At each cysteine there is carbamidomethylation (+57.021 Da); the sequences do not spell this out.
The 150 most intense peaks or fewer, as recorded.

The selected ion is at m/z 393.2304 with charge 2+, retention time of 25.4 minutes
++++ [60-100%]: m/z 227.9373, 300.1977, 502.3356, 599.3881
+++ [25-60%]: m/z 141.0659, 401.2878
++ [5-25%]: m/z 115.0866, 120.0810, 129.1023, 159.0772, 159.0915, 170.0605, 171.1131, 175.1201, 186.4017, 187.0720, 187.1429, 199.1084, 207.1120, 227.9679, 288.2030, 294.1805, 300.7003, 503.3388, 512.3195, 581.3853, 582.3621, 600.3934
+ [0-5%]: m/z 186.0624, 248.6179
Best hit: ADPTLIR (99%)
Chemical formula: C34H60N10O11 | Error: +2.5 ppm | Protein: G protein-regulated inducer of neurite outgrowth 1 isoform X1 (Gprin1, A0AAX6NT99) | Location: 173-179 | Observed mass: 784.446 Da | Stretches of unproven order: A1-D2
Labelled peaks: 159.0772 [a2] | 171.1131 [int. PT-28] | 175.1201 [y1] | 187.0720 [b2] | 199.1084 [int. PT] | 288.2030 [y2] | 300.1977 [y5^2+] | 300.7003 [y5^2+ isotope] | 401.2878 [y3] | 502.3356 [y4] | 503.3388 [y4 isotope] | 582.3621 [y5-17] | 599.3881 [y5] | 600.3934 [y5 isotope]

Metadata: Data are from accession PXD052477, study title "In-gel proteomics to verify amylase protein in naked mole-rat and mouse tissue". Organisms in this study: Mus musculus and Heterocephalus glaber. Sample conditions: extract: in-gel tryptic digest. Cleavage enzyme: trypsin. Acquisition: HCD on Orbitrap Exploris 480.